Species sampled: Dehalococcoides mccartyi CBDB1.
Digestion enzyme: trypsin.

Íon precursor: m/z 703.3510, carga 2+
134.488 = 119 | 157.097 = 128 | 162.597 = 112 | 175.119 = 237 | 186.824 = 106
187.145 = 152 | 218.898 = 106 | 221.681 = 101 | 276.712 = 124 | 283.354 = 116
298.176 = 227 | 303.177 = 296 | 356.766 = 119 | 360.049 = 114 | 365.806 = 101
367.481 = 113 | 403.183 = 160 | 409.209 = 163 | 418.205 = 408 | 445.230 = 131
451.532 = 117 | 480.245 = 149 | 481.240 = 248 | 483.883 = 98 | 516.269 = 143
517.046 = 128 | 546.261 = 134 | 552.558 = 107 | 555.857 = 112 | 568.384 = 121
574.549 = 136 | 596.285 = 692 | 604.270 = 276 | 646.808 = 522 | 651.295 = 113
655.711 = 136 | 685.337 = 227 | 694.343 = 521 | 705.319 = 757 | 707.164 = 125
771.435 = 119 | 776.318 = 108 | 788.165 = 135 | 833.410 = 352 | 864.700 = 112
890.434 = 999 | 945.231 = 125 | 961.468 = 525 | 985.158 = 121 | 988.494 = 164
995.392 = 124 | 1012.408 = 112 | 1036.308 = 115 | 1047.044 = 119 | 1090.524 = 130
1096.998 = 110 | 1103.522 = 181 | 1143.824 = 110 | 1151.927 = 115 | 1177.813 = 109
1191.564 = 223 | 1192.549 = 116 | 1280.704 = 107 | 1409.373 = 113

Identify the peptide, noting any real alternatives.
LTTEAGKTADDAGR
Estimated probability: 99%

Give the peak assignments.
y1: 175.12
y3: 303.18
y4: 418.21
y6: 604.27
y7: 705.32
y8: 833.41
y9: 890.43
y10: 961.47
y10++: 481.24
y11: 1090.52
y12: 1191.56
y12++: 596.29
y13++: 646.81
b4: 445.23
b5: 516.27
b10: 988.49
b11: 1103.52
b3-H2O: 298.18
a2: 187.15
p-H2O++: 694.34
internal TTEA: 403.18

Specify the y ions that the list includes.
y1, y3, y4, y6, y7, y8, y9, y10, y11, y12 and y13.

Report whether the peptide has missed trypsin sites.
The peptide has 1, after K7.